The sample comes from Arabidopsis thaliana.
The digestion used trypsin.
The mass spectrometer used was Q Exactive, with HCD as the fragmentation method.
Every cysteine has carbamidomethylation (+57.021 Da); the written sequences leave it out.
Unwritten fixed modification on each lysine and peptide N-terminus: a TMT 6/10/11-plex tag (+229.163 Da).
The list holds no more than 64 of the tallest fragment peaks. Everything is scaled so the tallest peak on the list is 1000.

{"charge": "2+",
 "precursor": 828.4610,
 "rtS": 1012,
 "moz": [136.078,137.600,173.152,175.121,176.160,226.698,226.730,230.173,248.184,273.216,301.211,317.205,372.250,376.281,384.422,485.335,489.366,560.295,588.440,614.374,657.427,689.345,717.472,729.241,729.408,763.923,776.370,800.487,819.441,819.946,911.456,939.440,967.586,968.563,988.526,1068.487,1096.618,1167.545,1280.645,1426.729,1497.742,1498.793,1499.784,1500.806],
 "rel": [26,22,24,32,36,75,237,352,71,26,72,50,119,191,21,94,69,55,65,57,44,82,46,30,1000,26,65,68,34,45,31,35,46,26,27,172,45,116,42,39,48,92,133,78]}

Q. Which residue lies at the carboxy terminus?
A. K, lysine.

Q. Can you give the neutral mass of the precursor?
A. In daltons, 1654.907, from (m/z − 1.00728) × 2.

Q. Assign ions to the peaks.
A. y1 +K = 376.281 | y2 +I = 489.366 | y3 +V = 588.440 | y4 +E = 717.472 | y6 +SY = 967.586 | y7 +E = 1096.618 | b1 +S = 317.205 | b3 +NE = 560.295 | b4 +E = 689.345 | b5 +S = 776.370 | b6 +Y = 939.440 | b7 +E = 1068.487 | b8 +V = 1167.545 | b9 +I = 1280.645 | precursor-H2O^2 = 819.441 | precursor-NH3^2 = 819.946 | imm Y = 136.078 | tag ion = 230.173

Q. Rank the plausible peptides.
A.
- SNEESYEVIK, probability 0.99

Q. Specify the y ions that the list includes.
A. y1, y2, y3, y4, y6 and y7.

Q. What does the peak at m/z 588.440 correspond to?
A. The peak at m/z 588.440 belongs to y3, i.e. the last 3 residues (VIK), charge 1+.